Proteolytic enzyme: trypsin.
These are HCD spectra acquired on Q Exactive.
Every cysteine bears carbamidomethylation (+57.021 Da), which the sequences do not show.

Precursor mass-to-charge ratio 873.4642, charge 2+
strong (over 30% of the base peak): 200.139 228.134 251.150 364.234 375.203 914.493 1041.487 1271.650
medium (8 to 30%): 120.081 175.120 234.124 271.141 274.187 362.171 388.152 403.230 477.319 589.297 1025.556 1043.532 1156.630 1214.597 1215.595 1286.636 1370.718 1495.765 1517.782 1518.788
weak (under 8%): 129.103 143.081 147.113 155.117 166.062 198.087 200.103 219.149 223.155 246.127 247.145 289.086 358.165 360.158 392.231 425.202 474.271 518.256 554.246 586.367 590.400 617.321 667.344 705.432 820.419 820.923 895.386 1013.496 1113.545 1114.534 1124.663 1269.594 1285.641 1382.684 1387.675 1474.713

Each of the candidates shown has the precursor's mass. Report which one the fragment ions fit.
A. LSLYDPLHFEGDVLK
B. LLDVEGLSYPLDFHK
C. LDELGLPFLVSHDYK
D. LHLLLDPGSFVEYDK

(D)
Matching the b and y ions to the spectrum gives 3 for A, 1 for B, 4 for C and 12 for D.

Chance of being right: 0.90
Fragment matches:
  251.150 b2
  364.234 b3
  1041.487 y9
  120.081 immonium F
  477.319 b4
  1495.765 y13
  1382.684 y12
  223.155 a2
  129.103 y1-18
  705.432 b6
  1269.594 y11
  147.113 y1
  554.246 y4
  590.400 b5
  425.202 y3